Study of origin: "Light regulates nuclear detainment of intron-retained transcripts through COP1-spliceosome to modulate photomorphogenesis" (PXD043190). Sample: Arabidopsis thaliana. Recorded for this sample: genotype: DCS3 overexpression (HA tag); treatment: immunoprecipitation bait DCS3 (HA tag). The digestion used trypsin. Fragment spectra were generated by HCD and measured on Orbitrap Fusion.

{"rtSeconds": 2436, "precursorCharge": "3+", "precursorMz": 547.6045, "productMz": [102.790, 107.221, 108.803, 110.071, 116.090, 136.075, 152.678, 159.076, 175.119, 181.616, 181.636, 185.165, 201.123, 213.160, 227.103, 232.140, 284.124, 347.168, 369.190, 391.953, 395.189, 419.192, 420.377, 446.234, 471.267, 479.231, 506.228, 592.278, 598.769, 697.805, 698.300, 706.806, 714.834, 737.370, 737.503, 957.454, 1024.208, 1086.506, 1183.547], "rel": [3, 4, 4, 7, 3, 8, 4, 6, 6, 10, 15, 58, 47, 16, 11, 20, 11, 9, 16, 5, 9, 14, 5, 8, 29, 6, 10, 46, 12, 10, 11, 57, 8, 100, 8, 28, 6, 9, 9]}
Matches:
* LVTGSPEGYPGHVDGR: 99%
Elemental formula: C71H109N21O24 | Monoisotopic mass: 1639.7954 Da | Error: -2.3 ppm | Share of listed intensity explained: 66% | Bonds covered: 9 of 15 | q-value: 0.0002 | Precursor neutral mass: 1639.792 Da
Fragment annotation: 175.12 = y1 | 232.14 = y2 | 347.17 = y3 | 446.23 = y4 | 737.37 = y7 | 369.19 = y7^2+ | 957.45 = y9 | 479.23 = y9^2+ | 1086.51 = y10 | 1183.55 = y11 | 592.28 = y11^2+ | 714.83 = y14^2+ | 213.16 = b2 | 185.17 = a2 | 159.08 = internal TG | 201.12 = internal VT | 227.10 = internal PE | 284.12 = internal PEG | 110.07 = immonium H | 136.08 = immonium Y